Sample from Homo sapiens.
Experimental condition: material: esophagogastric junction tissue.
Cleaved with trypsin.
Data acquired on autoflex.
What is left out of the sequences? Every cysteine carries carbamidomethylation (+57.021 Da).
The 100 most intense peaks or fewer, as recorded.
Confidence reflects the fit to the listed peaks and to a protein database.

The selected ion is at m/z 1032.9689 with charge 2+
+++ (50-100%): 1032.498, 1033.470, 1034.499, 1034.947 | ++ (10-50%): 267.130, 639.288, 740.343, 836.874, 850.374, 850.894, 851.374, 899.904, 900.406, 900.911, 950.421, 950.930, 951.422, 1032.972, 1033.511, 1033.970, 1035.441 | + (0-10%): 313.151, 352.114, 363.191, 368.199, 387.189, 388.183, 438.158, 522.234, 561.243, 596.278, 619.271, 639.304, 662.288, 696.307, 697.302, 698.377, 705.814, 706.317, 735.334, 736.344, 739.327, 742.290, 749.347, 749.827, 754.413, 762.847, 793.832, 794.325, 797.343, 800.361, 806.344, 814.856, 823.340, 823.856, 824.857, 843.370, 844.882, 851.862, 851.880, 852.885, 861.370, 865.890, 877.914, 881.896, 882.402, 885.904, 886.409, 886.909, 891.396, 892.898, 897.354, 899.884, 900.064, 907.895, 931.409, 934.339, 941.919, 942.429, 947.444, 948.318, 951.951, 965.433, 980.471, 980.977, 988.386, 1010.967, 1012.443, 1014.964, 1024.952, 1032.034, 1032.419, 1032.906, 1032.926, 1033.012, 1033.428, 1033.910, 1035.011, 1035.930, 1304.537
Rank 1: QELEQHSVDTASTSDAVTF
How sure: 0.60
Measured neutral mass: 2063.923 Da
Ions assigned: y2 at 267.130; int. VDTA at 387.189; y6 at 639.304; y7 at 740.343; b15-NH3²⁺ at 806.344; b15²⁺ at 814.856; b16²⁺ at 850.374; b17-NH3²⁺ at 891.396; b17²⁺ at 899.904; b17²⁺ M+1 at 900.406; b17²⁺ M+2 at 900.911; b18-NH3²⁺ at 941.919; b18²⁺ at 950.421; p²⁺ at 1032.972; p²⁺ M+1 at 1033.470; p²⁺ M+2 at 1033.970